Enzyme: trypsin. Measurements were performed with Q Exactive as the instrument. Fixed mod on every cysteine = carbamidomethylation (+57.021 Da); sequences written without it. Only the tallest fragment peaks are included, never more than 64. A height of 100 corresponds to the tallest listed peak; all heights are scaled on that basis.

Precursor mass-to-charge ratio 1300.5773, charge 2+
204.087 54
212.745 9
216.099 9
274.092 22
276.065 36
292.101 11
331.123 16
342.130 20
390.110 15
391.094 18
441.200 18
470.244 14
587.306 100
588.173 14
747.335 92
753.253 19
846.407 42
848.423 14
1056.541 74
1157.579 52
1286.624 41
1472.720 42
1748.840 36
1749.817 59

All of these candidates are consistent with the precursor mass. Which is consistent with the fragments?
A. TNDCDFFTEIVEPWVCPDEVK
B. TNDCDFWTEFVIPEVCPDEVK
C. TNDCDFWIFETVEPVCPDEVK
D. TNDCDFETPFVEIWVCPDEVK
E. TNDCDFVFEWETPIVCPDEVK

E, that is, TNDCDFVFEWETPIVCPDEVK.

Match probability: 99%
Peak annotations: 587.306: y5; 747.335: y6; 846.407: y7; 1056.541: y9; 1157.579: y10; 1286.624: y11; 1472.720: y12; 1748.840: y14; 216.099: b2; 331.123: b3; 753.253: b6; 588.173: b5-H2O; 276.065: internal DC; 342.130: internal PDE; 390.110: internal NDC; 391.094: internal DCD; 441.200: internal PDEV; 470.244: internal PIVC